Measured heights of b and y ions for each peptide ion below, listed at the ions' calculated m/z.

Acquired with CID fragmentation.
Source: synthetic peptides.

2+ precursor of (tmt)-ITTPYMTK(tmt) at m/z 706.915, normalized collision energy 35
868.48  100 [y5]
1070.58  57 [y7]
545.35  48 [b3]
477.32  37 [y2]
343.25  34 [b1]
376.28  30 [y1]
444.30  25 [b2]
969.53  25 [y6]
936.51  24 [b6]
1037.55  18 [b7]
608.36  14 [y3]
771.43  9 [y4]
805.47  9 [b5]
642.40  7 [b4]
434.74  1 [y5++]
535.79  1 [y7++]

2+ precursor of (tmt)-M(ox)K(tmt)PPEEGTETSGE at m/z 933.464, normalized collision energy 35
1132.46  100 [y11]
787.91  97 [b10++]
737.39  92 [b9++]
734.46  69 [b2]
831.52  68 [b3]
859.94  68 [b12++]
593.83  32 [b6++]
809.32  24 [y8]
1057.61  18 [b5]
1186.65  18 [b6]
672.87  15 [b8++]
1489.72  11 [y12]
680.27  10 [y7]
1473.77  10 [b9]
377.21  8 [b1]
622.34  8 [b7++]
1035.41  8 [y10]
393.16  6 [y4]
1243.68  6 [b7]
623.25  5 [y6]
1344.72  5 [b8]
522.20  3 [y5]
745.36  3 [y12++]

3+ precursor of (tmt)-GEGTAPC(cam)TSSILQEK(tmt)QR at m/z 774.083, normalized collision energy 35
645.34  100 [b5]
838.45  68 [y12++]
1073.56  60 [b16++]
953.01  42 [y15++]
1030.62  32 [y6]
574.30  28 [b4]
873.97  28 [y13++]
917.54  23 [y5]
1009.54  18 [b15++]
330.72  16 [y3++]
416.23  15 [b2]
789.48  14 [y4]
1017.53  14 [y16++]
660.44  12 [y3]
742.39  12 [b6]
902.42  12 [b7]
709.91  10 [y10++]
1177.54  9 [b10]
515.81  8 [y6++]
572.36  8 [y7++]
659.39  8 [y9++]
1143.70  8 [y7]
473.26  7 [b3]
615.87  7 [y8++]
924.50  7 [y14++]
1003.47  7 [b8]
1230.74  7 [y8]
1317.77  6 [y9]
1675.90  6 [y12]
1290.62  5 [b11]
1403.70  5 [b12]
287.19  3 [b1]
459.27  3 [y5++]
1090.50  3 [b9]
1660.80  3 [b14]
303.18  2 [y2]
395.24  2 [y4++]
1418.82  2 [y10]

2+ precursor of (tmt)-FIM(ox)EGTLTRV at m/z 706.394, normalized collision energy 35
646.39  100 [y6]
647.85  67 [b9++]
377.24  33 [b1]
490.32  33 [b2]
766.40  33 [b4]

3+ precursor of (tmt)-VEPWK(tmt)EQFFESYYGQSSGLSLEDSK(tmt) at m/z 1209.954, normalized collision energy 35
1583.28  100 [b23++]
1096.56  79 [b13++]
463.31  57 [y2]
907.49  53 [y6]
1436.74  52 [y12]
1585.79  51 [y23++]
1361.18  50 [b19++]
889.98  48 [b10++]
1015.03  45 [b12++]
1164.63  44 [y9]
1189.10  41 [b15++]
1251.66  41 [y10]
1077.60  36 [y8]
825.46  33 [b9++]
1125.07  31 [b14++]
933.50  30 [b11++]
1599.81  30 [y13]
458.28  29 [b2]
1232.61  28 [b16++]
1304.64  22 [b18++]
707.38  21 [y4]
820.46  21 [y5]
925.45  20 [y15++]
1276.13  18 [b17++]
578.33  17 [y3]
751.92  17 [b8++]
1502.84  17 [b8]
614.36  16 [b6++]
1525.76  15 [b22++]
1020.58  14 [y7]
1404.70  14 [b20++]
881.94  13 [y14++]
1098.67  13 [b5]
678.39  12 [b7++]
1649.91  12 [b9]
376.28  11 [y1]
1063.51  11 [y17++]
1379.72  11 [y11]
1778.95  11 [b10]
1626.79  10 [b24++]
1762.87  10 [y14]
1849.90  10 [y15]
1355.77  9 [b7]
549.84  7 [b5++]
1227.71  7 [b6]
1444.22  7 [y21++]
741.41  6 [b4]
989.98  6 [y16++]
1865.98  5 [b11]
1978.94  5 [y16]
800.41  4 [y13++]
1265.59  4 [y20++]
1461.24  4 [b21++]
539.30  3 [y8++]
718.88  3 [y12++]
582.82  2 [y9++]
690.36  2 [y11++]
1137.04  2 [y18++]
454.25  1 [y6++]

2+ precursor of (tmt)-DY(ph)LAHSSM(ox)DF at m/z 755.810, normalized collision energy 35
673.27  100 [b9++]
909.41  42 [b5]
772.35  23 [b4]
701.31  13 [b3]
739.27  13 [y6]
455.21  11 [b5++]
498.72  10 [b6++]
602.21  9 [y5]
615.76  9 [b8++]
428.15  5 [y3]
542.24  5 [b7++]
583.71  5 [y9++]
405.66  4 [y7++]
515.18  4 [y4]
588.23  4 [b2]
810.31  4 [y7]
996.44  4 [b6]
345.20  3 [b1]
1166.42  2 [y9]
462.20  1 [y8++]
923.39  1 [y8]
1083.47  1 [b7]

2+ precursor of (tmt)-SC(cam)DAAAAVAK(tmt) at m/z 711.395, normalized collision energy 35
592.26  100 [b3]
830.53  82 [y7]
688.46  67 [y5]
447.31  40 [y2]
876.41  35 [b7]
376.28  32 [y1]
975.48  30 [b8]
734.33  27 [b5]
617.42  26 [y4]
663.30  25 [b4]
546.38  22 [y3]
805.37  22 [b6]
1046.51  22 [b9]
759.49  19 [y6]
945.56  7 [y8]
1105.59  7 [y9]
317.20  4 [b1]
477.23  3 [b2]
344.73  2 [y5++]
473.28  2 [y8++]
553.30  1 [y9++]

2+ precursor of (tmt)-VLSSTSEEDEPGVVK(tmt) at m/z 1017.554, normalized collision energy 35
728.49  100 [y5]
1177.58  96 [b9]
1306.62  62 [b10]
857.53  61 [y6]
376.28  24 [y1]
475.34  19 [y2]
933.51  18 [b7]
1062.55  16 [b8]
972.56  15 [y7]
442.32  13 [b2]
1101.60  13 [y8]
1658.83  13 [b14]
529.35  12 [b3]
1317.67  12 [y10]
1559.76  12 [b13]
1592.79  12 [y13]
1705.87  10 [y14]
329.24  9 [b1]
616.39  9 [b4]
631.43  9 [y4]
717.43  8 [b5]
804.47  8 [b6]
1418.72  8 [y11]
1505.75  6 [y12]
574.41  5 [y3]
1230.64  5 [y9]
1460.70  5 [b12]
1403.67  2 [b11]

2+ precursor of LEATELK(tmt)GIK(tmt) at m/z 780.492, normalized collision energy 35
723.95  100 [y9++]
376.28  40 [y1]
1317.85  20 [y8]
1184.71  14 [b9]
489.36  13 [y2]
243.13  12 [b2]
1071.62  12 [b8]
657.35  9 [b6]
546.38  8 [y3]
659.43  8 [y8++]
623.91  6 [y7++]
544.26  5 [b5]
592.86  5 [b9++]
1016.72  5 [y5]
415.22  4 [b4]
1145.77  4 [y6]
536.32  3 [b8++]
573.39  3 [y6++]
507.81  2 [b7++]
508.87  2 [y5++]
903.64  2 [y4]
314.17  1 [b3]
1014.60  1 [b7]

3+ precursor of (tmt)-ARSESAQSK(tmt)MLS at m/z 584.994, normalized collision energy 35
540.80  100 [y8++]
767.92  42 [b10++]
480.26  38 [b7++]
702.40  33 [b9++]
794.46  25 [y5]
337.20  21 [b4++]
544.34  17 [b3]
523.78  12 [b8++]
707.43  12 [y4]
760.42  12 [b5]
380.71  8 [b5++]
416.23  8 [b6++]
457.31  8 [b2]
831.45  8 [b6]
1080.59  8 [y8]
229.16  4 [b2++]
497.28  4 [y7++]
726.89  4 [y11++]
824.47  4 [b11++]
922.52  4 [y6]
993.56  4 [y7]